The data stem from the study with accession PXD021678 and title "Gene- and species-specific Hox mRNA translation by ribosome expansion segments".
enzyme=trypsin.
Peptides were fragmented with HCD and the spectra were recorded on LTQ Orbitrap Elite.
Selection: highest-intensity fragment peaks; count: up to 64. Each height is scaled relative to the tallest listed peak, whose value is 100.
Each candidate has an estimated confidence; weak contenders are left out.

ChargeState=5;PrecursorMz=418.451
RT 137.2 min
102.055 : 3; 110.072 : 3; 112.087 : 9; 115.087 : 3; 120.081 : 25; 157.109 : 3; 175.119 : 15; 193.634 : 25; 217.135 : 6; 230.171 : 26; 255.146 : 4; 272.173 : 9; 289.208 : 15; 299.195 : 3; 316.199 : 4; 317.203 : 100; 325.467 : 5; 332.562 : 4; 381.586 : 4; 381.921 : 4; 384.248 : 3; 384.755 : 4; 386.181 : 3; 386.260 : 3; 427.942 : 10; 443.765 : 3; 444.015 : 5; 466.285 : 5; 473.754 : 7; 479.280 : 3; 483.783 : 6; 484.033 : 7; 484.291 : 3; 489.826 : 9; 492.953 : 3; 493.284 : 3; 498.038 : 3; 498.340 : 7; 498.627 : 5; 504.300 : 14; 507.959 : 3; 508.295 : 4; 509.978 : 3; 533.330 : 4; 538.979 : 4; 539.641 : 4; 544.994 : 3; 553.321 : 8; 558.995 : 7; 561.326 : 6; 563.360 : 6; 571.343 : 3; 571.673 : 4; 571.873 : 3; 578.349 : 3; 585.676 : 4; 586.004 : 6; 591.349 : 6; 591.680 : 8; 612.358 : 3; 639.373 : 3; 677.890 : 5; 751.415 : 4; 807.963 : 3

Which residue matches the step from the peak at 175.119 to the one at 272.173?
The interval measures 97.054 and matches proline (P), residue mass 97.053.

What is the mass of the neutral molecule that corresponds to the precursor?
Subtract 1.00728 from the m/z and multiply the result by 5: 2087.219 Da.

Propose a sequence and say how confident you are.
1. (tmt)-SPFNDRFPLK(tmt)RPR	99%

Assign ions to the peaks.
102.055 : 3 [n/a]; 110.072 : 3 [n/a]; 112.087 : 9 [Imm-R-17]; 115.087 : 3 [n/a]; 120.081 : 25 [Imm-F]; 157.109 : 3 [y(1)-18]; 175.119 : 15 [y(1)]; 193.634 : 25 [n/a]; 217.135 : 6 [n/a]; 230.171 : 26 [whole tag]; 255.146 : 4 [y(2)-17]; 272.173 : 9 [y(2)]; 289.208 : 15 [a(1)]; 299.195 : 3 [n/a]; 316.199 : 4 [n/a]; 317.203 : 100 [b(1)]; 325.467 : 5 [n/a]; 332.562 : 4 [y(6)^3+]; 381.586 : 4 [y(7)^3+]; 381.921 : 4 [y(7)^3+ isotope]; 384.248 : 3 [n/a]; 384.755 : 4 [y(4)-17^2+]; 386.181 : 3 [int NDR]; 386.260 : 3 [a(2)]; 427.942 : 10 [n/a]; 443.765 : 3 [n/a]; 444.015 : 5 [n/a]; 466.285 : 5 [n/a]; 473.754 : 7 [b(6)^2+]; 479.280 : 3 [n/a]; 483.783 : 6 [n/a]; 484.033 : 7 [n/a]; 484.291 : 3 [n/a]; 489.826 : 9 [y(6)-17^2+]; 492.953 : 3 [n/a]; 493.284 : 3 [n/a]; 498.038 : 3 [n/a]; 498.340 : 7 [y(6)^2+]; 498.627 : 5 [n/a]; 504.300 : 14 [n/a]; 507.959 : 3 [n/a]; 508.295 : 4 [n/a]; 509.978 : 3 [y(10)^3+]; 533.330 : 4 [a(3)]; 538.979 : 4 [n/a]; 539.641 : 4 [n/a]; 544.994 : 3 [n/a]; 553.321 : 8 [n/a]; 558.995 : 7 [y(11)^3+]; 561.326 : 6 [b(3)]; 563.360 : 6 [y(7)-17^2+]; 571.343 : 3 [n/a]; 571.673 : 4 [n/a]; 571.873 : 3 [y(7)^2+]; 578.349 : 3 [n/a]; 585.676 : 4 [n/a]; 586.004 : 6 [n/a]; 591.349 : 6 [y(12)^3+]; 591.680 : 8 [y(12)^3+ isotope]; 612.358 : 3 [n/a]; 639.373 : 3 [n/a]; 677.890 : 5 [n/a]; 751.415 : 4 [n/a]; 807.963 : 3 [n/a]

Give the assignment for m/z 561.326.
The ion b(3) accounts for m/z 561.326: the first 3 residues (SPF), charge 1+.

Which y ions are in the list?
y1, y2, y6, y7, y10, y11 and y12.